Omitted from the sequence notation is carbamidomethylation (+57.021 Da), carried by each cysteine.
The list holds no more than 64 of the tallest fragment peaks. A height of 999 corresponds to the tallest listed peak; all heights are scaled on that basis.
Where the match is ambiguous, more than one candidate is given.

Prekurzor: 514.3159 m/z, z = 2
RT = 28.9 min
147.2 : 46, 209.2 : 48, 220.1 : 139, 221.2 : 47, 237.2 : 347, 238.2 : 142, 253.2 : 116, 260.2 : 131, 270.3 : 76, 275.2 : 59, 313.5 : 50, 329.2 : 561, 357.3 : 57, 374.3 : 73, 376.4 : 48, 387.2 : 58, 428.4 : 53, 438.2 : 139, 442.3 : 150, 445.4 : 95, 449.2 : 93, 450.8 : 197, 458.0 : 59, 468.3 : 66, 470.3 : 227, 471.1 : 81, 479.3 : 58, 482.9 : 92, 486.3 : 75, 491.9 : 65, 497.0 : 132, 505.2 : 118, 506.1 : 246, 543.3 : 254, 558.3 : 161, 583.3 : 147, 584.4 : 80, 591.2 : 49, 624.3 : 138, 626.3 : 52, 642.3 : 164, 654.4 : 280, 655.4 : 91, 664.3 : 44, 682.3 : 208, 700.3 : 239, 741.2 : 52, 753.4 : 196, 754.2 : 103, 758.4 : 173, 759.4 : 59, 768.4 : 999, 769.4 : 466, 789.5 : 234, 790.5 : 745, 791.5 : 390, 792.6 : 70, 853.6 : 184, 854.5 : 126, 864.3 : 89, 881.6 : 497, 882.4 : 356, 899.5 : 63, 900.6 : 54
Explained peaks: 147.2: y1 +K; 260.2: y2 +I; 374.3: y3 +N; 445.4: y4 +A; 558.3: y5 +I; 758.4: y7 +AE; 458.0: y8 2+ +R; 270.3: b2 +LR; 470.3: b4 +AE; 583.3: b5 +I; 654.4: b6 +A; 768.4: b7 +N; 881.6: b8 +I; 357.3: y3-NH3; 253.2: b2-NH3; 442.3: a4; 505.2: p-H2O 2+; 655.4: b6 iso1; 759.4: y7 iso1; 769.4: b7 iso1; 882.4: b8 iso1
Hits:
  LRAEIANIK (confidence 99%)
Calculated monoisotopic mass: 1026.6186 Da | Share of listed intensity explained: 41% | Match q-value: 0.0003 | Neutral mass: 1026.617 Da | Residues the ladder does not order: A3-E4

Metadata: Origin (species): Mus musculus. Recorded for this sample: treatment: pulsed SILAC heavy lysine diet. The proteins had been digested by trypsin. The fragments were produced by CID. Fragments were measured at unit resolution, so match them within 0.5 m/z.